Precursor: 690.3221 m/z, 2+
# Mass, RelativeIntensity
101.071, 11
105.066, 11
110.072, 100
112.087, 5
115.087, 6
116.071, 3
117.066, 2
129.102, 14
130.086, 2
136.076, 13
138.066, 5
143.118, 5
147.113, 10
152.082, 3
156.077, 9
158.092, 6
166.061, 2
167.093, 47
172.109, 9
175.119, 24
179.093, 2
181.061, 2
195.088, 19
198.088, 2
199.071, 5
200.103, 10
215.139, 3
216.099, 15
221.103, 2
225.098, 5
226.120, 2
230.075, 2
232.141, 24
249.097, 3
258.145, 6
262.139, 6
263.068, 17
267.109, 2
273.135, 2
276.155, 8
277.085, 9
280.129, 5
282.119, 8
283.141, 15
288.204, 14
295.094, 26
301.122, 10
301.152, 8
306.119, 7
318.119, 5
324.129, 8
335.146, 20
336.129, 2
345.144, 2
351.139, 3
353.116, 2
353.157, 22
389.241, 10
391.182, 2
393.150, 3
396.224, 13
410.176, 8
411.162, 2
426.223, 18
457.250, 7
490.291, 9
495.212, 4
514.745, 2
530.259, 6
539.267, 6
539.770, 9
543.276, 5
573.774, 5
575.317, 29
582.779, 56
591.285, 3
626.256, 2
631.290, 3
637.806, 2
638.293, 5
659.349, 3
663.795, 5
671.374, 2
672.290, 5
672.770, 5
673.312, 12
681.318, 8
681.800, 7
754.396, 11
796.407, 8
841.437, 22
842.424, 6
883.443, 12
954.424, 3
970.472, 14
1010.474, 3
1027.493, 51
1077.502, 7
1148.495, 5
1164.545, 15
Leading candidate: SQHGESGSAIH(+57.02)GR
Match confidence: probable
PTMs: carbamidomethylation on H11 | Molecular formula: C54H86N22O21 | Calculated mass: 1378.6338 Da | Error: -3.0 ppm | Bonds covered: 8 of 12 | Protein's organism: Homo sapiens | Observed mass: 1378.630 Da
Ion assignments: imm H = 110.072, y11++ = 582.779, y10 = 1027.493, int. HG-CO = 167.093, y2 = 232.141, y1 = 175.119, y8 = 841.437, b3 = 353.157, b3-H2O = 335.146, int. HG = 195.088, y3 = 426.223, y11 = 1164.545, b2 = 216.099, y9 = 970.472, y7 = 754.396, imm Q = 101.071, p-H2O++ = 681.318, b4 = 410.176, int. HGE = 324.129, int. HGE-H2O = 306.119, y1-NH3 = 158.092, b2-NH3 = 199.071, y12-NH3++ = 638.293, y11-H2O++ = 573.774, b11 = 1148.495, imm R-NH3 = 112.087, b4-NH3 = 393.150, y10-NH3 = 1010.474, b10 = 954.424, b3-NH3 = 336.129, b6 = 626.256, b2-H2O = 198.088, int. HGES = 411.162, y12-H2O++ = 637.806

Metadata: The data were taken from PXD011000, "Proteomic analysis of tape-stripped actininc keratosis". Material from Homo sapiens was analysed. Sample details: material: skin stratum corneum (tape strip); clinical group: actinic keratosis lesion. The enzyme used for digestion was trypsin. Setup: Q Exactive, HCD.